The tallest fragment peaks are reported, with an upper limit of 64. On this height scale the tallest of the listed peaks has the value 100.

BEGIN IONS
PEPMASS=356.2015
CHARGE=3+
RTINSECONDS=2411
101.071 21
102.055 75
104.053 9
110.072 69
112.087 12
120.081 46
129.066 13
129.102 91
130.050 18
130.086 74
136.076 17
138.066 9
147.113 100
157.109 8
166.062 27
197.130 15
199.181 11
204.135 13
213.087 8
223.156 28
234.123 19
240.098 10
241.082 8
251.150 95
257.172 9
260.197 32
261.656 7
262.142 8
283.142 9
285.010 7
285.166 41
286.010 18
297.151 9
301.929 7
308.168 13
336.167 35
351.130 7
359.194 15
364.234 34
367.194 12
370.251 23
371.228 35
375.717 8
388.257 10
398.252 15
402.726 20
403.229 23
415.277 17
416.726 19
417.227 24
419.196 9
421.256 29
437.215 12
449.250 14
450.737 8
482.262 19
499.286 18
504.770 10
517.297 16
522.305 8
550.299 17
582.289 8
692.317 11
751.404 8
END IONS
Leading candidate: IHLGEEQLK (99%)
Chemical formula: C47H79N13O15 | Calculated monoisotopic mass: 1065.5819 Da | Matched intensity: 53% | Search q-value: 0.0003 | Residues whose order the peaks leave open: I1-H2
Fragment assignments:
Imm-Q	101.071
Imm-E	102.055
Imm-H	110.072
y1-H2O	129.102
y1-NH3	130.086
y1	147.113
a2	223.156
b2	251.150
y2	260.197
b3	364.234
y3-NH3	371.228
y3	388.257
b4	421.256
int HLGE	437.215
y4-H2O	499.286
y4	517.297
a5	522.305
b5	550.299

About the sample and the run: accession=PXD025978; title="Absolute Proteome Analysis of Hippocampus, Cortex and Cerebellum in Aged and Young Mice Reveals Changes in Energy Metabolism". organism=Mus musculus. Conditions of this sample: strain: C57BL/10J; extract: SDS lysate, MED FASP LysC and trypsin digest. For digestion, trypsin was used. Peptides were fragmented with HCD and the spectra were recorded on Q Exactive HF.